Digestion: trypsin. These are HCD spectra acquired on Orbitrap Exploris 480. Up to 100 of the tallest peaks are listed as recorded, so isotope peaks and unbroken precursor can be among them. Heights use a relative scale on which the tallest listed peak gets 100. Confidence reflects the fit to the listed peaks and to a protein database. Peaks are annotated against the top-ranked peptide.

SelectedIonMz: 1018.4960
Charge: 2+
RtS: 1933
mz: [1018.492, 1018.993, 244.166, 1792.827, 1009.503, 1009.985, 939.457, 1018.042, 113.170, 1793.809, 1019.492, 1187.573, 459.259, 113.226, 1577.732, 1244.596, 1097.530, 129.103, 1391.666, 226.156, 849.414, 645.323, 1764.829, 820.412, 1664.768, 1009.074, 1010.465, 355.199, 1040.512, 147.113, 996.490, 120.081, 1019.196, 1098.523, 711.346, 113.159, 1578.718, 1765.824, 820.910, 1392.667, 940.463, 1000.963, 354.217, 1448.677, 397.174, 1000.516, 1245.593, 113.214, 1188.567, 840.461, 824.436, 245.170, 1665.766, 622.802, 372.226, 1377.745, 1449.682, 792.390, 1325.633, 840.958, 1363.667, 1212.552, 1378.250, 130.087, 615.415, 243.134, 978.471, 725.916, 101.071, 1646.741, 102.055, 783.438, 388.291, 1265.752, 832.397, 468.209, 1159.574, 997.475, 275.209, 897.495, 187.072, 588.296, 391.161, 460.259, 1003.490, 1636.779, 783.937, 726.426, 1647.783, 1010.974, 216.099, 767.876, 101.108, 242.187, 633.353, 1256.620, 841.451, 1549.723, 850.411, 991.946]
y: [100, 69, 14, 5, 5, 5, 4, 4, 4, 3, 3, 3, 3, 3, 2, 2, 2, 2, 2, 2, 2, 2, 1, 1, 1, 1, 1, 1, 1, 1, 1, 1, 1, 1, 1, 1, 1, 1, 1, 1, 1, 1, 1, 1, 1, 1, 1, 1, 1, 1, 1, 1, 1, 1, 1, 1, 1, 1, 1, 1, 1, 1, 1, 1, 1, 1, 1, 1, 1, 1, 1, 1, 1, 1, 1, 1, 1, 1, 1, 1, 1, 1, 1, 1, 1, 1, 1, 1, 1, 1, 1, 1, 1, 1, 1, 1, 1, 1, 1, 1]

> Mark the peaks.
147.11 -> y1 +K, 244.17 -> y2 +P, 372.23 -> y3 +Q, 459.26 -> y4 +S, 588.30 -> y5 +E, 645.32 -> y6 +G, 792.39 -> y7 +F, 849.41 -> y8 +G, 996.49 -> y9 +F, 1097.53 -> y10 +T, 1212.55 -> y11 +D, 1325.63 -> y12 +L, 820.41 -> y15 2+ +ASR, 397.17 -> b4, 468.21 -> b5 +A, 711.35 -> b7 +SR, 824.44 -> b8 +L, 939.46 -> b9 +D, 1040.51 -> b10 +T, 1187.57 -> b11 +F, 1244.60 -> b12 +G, 622.80 -> b12 2+, 1391.67 -> b13 +F, 1448.68 -> b14 +G, 1577.73 -> b15 +E, 1664.77 -> b16 +S, 1792.83 -> b17 +Q, 129.10 -> y1-H2O, 130.09 -> y1-NH3, 226.16 -> y2-H2O, 354.22 -> y3-H2O, 355.20 -> y3-NH3, 832.40 -> y8-NH3, 978.47 -> y9-H2O, 1646.74 -> b16-H2O, 1159.57 -> a11, 1363.67 -> a13, 1764.83 -> a17, 1009.99 -> p-NH3 2+, 1018.49 -> p 2+, 187.07 -> int GE, 216.10 -> int SQ, 391.16 -> int GFGE, 101.07 -> Imm-Q, 101.11 -> Imm-K, 102.06 -> Imm-E, 120.08 -> Imm-F, 245.17 -> y2 isotope, 460.26 -> y4 isotope, 820.91 -> y15 2+ isotope, 850.41 -> y8 isotope, 940.46 -> b9 isotope, 1018.99 -> p 2+ isotope, 1019.49 -> p 2+ 2nd isotope, 1188.57 -> b11 isotope, 1245.59 -> b12 isotope, 1392.67 -> b13 isotope, 1449.68 -> b14 isotope, 1665.77 -> b16 isotope, 1765.82 -> a17 isotope

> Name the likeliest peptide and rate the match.
(pyro)-QGVEASRLDTFGFGESQPK
Estimated confidence: high
Lower-ranked matches: none in contention